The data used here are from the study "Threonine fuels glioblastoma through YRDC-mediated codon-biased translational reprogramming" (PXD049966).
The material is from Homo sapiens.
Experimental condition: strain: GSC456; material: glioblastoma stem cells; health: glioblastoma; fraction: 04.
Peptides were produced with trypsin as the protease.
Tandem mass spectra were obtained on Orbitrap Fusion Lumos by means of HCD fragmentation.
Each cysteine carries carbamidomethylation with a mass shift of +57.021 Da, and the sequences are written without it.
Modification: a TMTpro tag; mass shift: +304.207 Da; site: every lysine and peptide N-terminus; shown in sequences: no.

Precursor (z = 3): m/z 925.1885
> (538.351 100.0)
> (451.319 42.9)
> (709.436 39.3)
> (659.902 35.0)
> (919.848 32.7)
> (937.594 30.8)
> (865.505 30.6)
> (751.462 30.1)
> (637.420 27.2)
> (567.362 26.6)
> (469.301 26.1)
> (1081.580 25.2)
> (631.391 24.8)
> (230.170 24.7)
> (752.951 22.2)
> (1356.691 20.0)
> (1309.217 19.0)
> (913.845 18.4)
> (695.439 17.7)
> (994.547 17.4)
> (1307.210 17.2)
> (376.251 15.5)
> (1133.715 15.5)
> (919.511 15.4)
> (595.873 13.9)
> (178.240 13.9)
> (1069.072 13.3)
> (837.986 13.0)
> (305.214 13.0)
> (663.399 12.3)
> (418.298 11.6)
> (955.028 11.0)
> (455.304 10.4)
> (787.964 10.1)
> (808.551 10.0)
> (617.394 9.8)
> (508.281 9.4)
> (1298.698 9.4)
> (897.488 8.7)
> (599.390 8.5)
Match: AKEPVGAGVSSTSENNVSK (99%)
Modified residues: only the fixed ones | Calculated monoisotopic mass: 2772.5439 Da | Bond coverage: 16 of 18 | Organism: Homo sapiens | Neutral mass: 2772.544 Da
What each peak is:
> (538.351 100.0) [y2+]
> (451.319 42.9) [y1+]
> (709.436 39.3) [b9++]
> (659.902 35.0) [b8++]
> (919.848 32.7) [parent-NH3+++ isotope]
> (937.594 30.8) [b3+]
> (865.505 30.6) [y5+]
> (751.462 30.1) [y4+]
> (637.420 27.2) [y3+]
> (567.362 26.6) [b5++]
> (469.301 26.1) [b3++]
> (1081.580 25.2) [y7+]
> (631.391 24.8) [b7++]
> (230.170 24.7) [unassigned]
> (752.951 22.2) [b10++]
> (1356.691 20.0) [y10+]
> (1309.217 19.0) [unassigned]
> (913.845 18.4) [unassigned]
> (695.439 17.7) [unassigned]
> (994.547 17.4) [y6+]
> (1307.210 17.2) [unassigned]
> (376.251 15.5) [b1+]
> (1133.715 15.5) [b5+]
> (919.511 15.4) [parent-NH3+++]
> (595.873 13.9) [b6++]
> (178.240 13.9) [unassigned]
> (1069.072 13.3) [b16++]
> (837.986 13.0) [b12-H2O++]
> (305.214 13.0) [tag ion]
> (663.399 12.3) [unassigned]
> (418.298 11.6) [unassigned]
> (955.028 11.0) [b14++]
> (455.304 10.4) [unassigned]
> (787.964 10.1) [unassigned]
> (808.551 10.0) [b2+]
> (617.394 9.8) [unassigned]
> (508.281 9.4) [unassigned]
> (1298.698 9.4) [unassigned]
> (897.488 8.7) [unassigned]
> (599.390 8.5) [unassigned]